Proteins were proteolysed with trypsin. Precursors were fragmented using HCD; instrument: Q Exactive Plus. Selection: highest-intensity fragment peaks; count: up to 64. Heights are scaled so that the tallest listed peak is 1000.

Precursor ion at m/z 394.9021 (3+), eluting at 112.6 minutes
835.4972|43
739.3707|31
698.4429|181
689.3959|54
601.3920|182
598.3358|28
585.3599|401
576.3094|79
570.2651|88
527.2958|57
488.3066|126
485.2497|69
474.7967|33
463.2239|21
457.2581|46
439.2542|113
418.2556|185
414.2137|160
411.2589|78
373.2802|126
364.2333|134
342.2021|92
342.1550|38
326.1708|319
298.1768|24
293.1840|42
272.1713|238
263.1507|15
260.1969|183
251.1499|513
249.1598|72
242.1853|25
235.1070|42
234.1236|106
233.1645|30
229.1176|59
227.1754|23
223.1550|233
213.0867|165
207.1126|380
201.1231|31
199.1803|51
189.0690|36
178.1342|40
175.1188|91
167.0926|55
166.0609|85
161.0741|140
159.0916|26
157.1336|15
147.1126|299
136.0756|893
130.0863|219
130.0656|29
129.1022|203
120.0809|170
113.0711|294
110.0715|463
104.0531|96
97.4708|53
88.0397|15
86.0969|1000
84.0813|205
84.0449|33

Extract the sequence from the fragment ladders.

From precursor m/z 394.9021 and charge 3+, the neutral mass comes to 1181.684 Da.

The y series is read from the C-terminus and starts from water plus a proton (19.018):
y1 147.1126: +128.0948 = K
y2 260.1969: +113.0843 = L/I
y3 373.2802: +113.0833 = L/I
y4 488.3066: +115.0264 = D
y5 585.3599: +97.0533 = P
y6 698.4429: +113.0830 = L/I
y7 835.4972: +137.0543 = H
Beyond the last y ion, up to the whole peptide (MH+): 347.19 = an unread stretch

The b-ion series, read from the N-terminus, with a start of 1.007 (one proton):
b2 235.1070: +234.0997 = possibly A + Y, or F + S, or H + P (order not shown)
b4 485.2497: +250.1427 = possibly H + L/I (order not shown)
b5 598.3358: +113.0861 = L/I

Between the cleavages of b 235.1070 and y 835.4972, by the precursor mass: 113.09 = L/I

Reading, N- to C-terminus: <gap 234.0997>LHLPDLLK (unresolved stretches are given as masses). Mass does not tell L from I, so L stands for either.

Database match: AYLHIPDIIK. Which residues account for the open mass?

AY weighs 234.100, for the gap of 234.0997.
The whole peptide comes to 1181.681 Da, against 1181.684 measured.

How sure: very strong
Explained peaks:
86.10 immonium L/I
136.08 immonium Y
251.15 int(LH)
110.07 immonium H
585.36 y5
207.11 a2
326.17 int(IPD)
147.11 y1
223.16 int(LH-CO)
130.09 y1-NH3
84.08 immonium K-NH3
129.10 y1-H2O
418.26 y7^2+
260.20 y2
698.44 y6
213.09 int(PD)
414.21 int(YLH)
364.23 int(LHI)
488.31 y4
373.28 y3
439.25 int(IPDI)
234.12 b4-H2O^2+
342.20 int(DII)
485.25 b4
229.12 int(DI)
527.30 int(YLHI)
199.18 int(II-CO)
457.26 a4
835.50 y7
235.11 b2
293.18 y5^2+
474.80 y8^2+
201.12 int(DI-CO)
598.34 b5
242.19 y2-H2O
227.18 int(II)
88.04 immonium D